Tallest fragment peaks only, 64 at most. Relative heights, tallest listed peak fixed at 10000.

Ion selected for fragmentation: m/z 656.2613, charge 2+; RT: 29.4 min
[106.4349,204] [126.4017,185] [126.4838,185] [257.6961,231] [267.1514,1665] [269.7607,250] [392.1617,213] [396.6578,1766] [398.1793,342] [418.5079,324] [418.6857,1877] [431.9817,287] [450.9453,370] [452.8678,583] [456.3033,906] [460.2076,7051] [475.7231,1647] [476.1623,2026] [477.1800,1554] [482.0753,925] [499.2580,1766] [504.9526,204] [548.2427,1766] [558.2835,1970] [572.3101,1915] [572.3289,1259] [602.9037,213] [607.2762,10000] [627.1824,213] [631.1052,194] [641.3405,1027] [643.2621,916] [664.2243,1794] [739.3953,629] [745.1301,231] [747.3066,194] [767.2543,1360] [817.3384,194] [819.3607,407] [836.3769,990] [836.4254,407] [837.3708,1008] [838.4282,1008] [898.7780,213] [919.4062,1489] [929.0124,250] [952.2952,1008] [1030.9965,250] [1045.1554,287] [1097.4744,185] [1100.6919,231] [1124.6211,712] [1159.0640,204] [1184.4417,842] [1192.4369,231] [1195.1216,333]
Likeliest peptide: FFT[Phospho]PS[Phospho]PDGRK
P(correct): 99%
Molecular formula: C53H80N14O21P2
Calculated monoisotopic mass: 1310.5098 Da
Share of listed intensity explained: 50%
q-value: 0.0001
Taxon: Homo sapiens
Observed mass: 1310.508 Da
Order not shown by the fragments: F1-T3, P4-S5, P6-D7, G8-K10
Peak assignments: 572.3101 y5 | 836.3769 y7 | 418.6857 y7²⁺ | 476.1623 b3 | 952.2952 b7 | 641.3405 y6-H3PO4 | 819.3607 y7-NH3 | 919.4062 y8-H3PO4 | 460.2076 y8-H3PO4²⁺ | 267.1514 a2 | 607.2762 p-H3PO4²⁺

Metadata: Source species: Homo sapiens. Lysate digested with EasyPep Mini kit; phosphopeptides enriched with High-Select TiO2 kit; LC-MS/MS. The sample: strain: HEK293T; material: cell lysate; extract: TiO2 phosphopeptide enrichment. Proteins were cut into peptides with trypsin.